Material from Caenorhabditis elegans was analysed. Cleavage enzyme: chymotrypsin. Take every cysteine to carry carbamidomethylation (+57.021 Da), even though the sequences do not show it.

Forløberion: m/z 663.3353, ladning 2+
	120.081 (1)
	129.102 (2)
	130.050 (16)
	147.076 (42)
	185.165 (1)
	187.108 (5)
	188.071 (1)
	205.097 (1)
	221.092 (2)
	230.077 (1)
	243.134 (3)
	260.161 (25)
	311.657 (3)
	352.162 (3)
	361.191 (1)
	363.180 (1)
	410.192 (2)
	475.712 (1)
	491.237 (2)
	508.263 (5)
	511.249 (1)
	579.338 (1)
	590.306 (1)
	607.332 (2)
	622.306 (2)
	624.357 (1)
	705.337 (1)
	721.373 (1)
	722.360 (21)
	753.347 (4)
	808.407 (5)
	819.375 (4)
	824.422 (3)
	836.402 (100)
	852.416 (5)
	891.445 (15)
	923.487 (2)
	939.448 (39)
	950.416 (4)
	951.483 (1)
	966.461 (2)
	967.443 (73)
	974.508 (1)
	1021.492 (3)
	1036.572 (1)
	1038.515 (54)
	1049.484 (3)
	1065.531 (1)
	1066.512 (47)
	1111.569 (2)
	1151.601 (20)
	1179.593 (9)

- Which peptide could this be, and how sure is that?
  - DVHRVDNMVIQ (99%)

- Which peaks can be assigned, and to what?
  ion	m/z
y1-NH3	130.050
y1	147.076
a2	187.108
internal DN	230.077
y2-NH3	243.134
y2	260.161
b3	352.162
b7-NH3++	410.192
b8-NH3++	475.712
b4-NH3	491.237
b4	508.263
a5	579.338
b10++	590.306
b5	607.332
b6-NH3	705.337
b6	722.360
a7	808.407
b7-NH3	819.375
b7	836.402
a8	939.448
b8-NH3	950.416
b8	967.443
y8	974.508
a9	1038.515
b9-NH3	1049.484
b9	1066.512
y9	1111.569
a10	1151.601
b10	1179.593